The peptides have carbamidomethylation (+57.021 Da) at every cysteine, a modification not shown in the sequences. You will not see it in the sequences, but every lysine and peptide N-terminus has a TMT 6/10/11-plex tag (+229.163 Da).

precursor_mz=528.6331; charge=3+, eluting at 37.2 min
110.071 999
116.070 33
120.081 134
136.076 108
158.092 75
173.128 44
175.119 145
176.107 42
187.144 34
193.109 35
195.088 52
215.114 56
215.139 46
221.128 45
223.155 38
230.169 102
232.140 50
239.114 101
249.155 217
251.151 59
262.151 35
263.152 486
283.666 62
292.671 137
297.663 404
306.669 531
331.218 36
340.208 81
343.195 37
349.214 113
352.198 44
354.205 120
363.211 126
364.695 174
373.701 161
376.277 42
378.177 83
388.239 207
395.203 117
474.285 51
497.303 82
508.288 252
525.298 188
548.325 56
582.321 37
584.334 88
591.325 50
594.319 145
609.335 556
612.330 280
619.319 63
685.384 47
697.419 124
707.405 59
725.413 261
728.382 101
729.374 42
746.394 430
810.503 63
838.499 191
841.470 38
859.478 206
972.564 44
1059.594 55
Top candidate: TGHSLLHTLYGR
Conf.: 99%
PTMs: only the fixed ones
Chemical formula: C68[13C]4H115N20[15N]O19
Precursor error: -0.5 ppm
Bond coverage: 11 of 11
Taxon: Mus musculus
Explained peaks:
- y1, 175.12
- y2, 232.14
- y3, 395.20
- y4, 508.29
- y5, 609.34
- y6, 746.39
- y6^2+, 373.70
- y7, 859.48
- y8, 972.56
- y9, 1059.59
- b1, 331.22
- b2, 388.24
- b3, 525.30
- b3^2+, 263.15
- b4, 612.33
- b4^2+, 306.67
- b5, 725.41
- b5^2+, 363.21
- b6, 838.50
- y1-NH3, 158.09
- y2-NH3, 215.11
- y3-NH3, 378.18
- y5-H2O, 591.33
- y6-H2O, 728.38
- y6-NH3, 729.37
- y6-H2O^2+, 364.70
- y7-H2O, 841.47
- b4-H2O, 594.32
- b4-H2O^2+, 297.66
- b5-H2O, 707.41
- b5-H2O^2+, 354.21
- a3, 497.30
- a4, 584.33
- a5, 697.42
- a6, 810.50
- TL-CO internal, 187.14
- GH internal, 195.09
- TL internal, 215.14
- LH-CO internal, 223.16
- HT internal, 239.11
- LH internal, 251.15
- LHT internal, 352.20
- imm H, 110.07
- imm Y, 136.08
- whole tag, 230.17

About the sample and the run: The sample was prepared from Mus musculus. Recorded for this sample: strain: C57BL/6N; sex: male and female mixed in TMT set. Cleaved with trypsin. Spectra were acquired by HCD fragmentation; the instrument was Orbitrap Exploris 240.